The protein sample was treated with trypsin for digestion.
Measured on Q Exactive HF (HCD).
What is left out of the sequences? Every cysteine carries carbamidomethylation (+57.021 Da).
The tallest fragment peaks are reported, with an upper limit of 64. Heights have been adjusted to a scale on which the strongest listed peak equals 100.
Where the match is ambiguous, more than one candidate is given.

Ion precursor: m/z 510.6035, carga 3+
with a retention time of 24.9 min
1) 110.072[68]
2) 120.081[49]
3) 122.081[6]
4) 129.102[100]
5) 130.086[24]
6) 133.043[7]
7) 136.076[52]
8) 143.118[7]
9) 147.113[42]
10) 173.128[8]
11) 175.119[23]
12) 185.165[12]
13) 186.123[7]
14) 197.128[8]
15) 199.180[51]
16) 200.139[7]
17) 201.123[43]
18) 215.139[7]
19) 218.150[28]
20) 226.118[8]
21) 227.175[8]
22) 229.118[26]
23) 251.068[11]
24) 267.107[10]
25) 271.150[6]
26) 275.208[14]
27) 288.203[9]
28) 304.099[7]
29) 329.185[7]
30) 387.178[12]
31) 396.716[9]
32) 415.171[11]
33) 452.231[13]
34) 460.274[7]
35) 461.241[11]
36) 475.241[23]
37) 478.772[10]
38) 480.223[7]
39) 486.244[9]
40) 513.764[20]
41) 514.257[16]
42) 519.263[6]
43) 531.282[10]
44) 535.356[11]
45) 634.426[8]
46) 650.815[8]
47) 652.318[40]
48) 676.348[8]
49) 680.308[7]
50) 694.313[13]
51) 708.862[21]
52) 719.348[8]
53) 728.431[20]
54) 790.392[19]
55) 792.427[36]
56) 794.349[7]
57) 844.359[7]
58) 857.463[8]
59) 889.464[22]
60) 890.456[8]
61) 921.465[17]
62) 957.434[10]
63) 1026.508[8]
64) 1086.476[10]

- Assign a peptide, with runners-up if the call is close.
  ILGGYHVNSELEAK - confident, 99%

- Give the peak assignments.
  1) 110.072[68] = immonium H
2) 120.081[49] = none
3) 122.081[6] = none
4) 129.102[100] = y1-H2O
5) 130.086[24] = y1-NH3
6) 133.043[7] = none
7) 136.076[52] = immonium Y
8) 143.118[7] = none
9) 147.113[42] = y1
10) 173.128[8] = none
11) 175.119[23] = none
12) 185.165[12] = none
13) 186.123[7] = none
14) 197.128[8] = none
15) 199.180[51] = a2
16) 200.139[7] = y2-H2O
17) 201.123[43] = y2-NH3
18) 215.139[7] = none
19) 218.150[28] = y2
20) 226.118[8] = none
21) 227.175[8] = b2
22) 229.118[26] = none
23) 251.068[11] = none
24) 267.107[10] = none
25) 271.150[6] = none
26) 275.208[14] = none
27) 288.203[9] = none
28) 304.099[7] = none
29) 329.185[7] = y3-H2O
30) 387.178[12] = none
31) 396.716[9] = none
32) 415.171[11] = internal GGYH
33) 452.231[13] = none
34) 460.274[7] = y4
35) 461.241[11] = none
36) 475.241[23] = none
37) 478.772[10] = none
38) 480.223[7] = none
39) 486.244[9] = none
40) 513.764[20] = y9 2+
41) 514.257[16] = none
42) 519.263[6] = none
43) 531.282[10] = none
44) 535.356[11] = none
45) 634.426[8] = none
46) 650.815[8] = none
47) 652.318[40] = y12 2+
48) 676.348[8] = y6
49) 680.308[7] = none
50) 694.313[13] = none
51) 708.862[21] = y13 2+
52) 719.348[8] = none
53) 728.431[20] = none
54) 790.392[19] = y7
55) 792.427[36] = none
56) 794.349[7] = none
57) 844.359[7] = none
58) 857.463[8] = none
59) 889.464[22] = y8
60) 890.456[8] = none
61) 921.465[17] = none
62) 957.434[10] = none
63) 1026.508[8] = y9
64) 1086.476[10] = none

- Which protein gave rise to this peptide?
  Apoptosis-inducing factor 1, mitochondrial (PMEA_00033542, A0AAU9W535, Pocillopora meandrina), residues 452 to 465.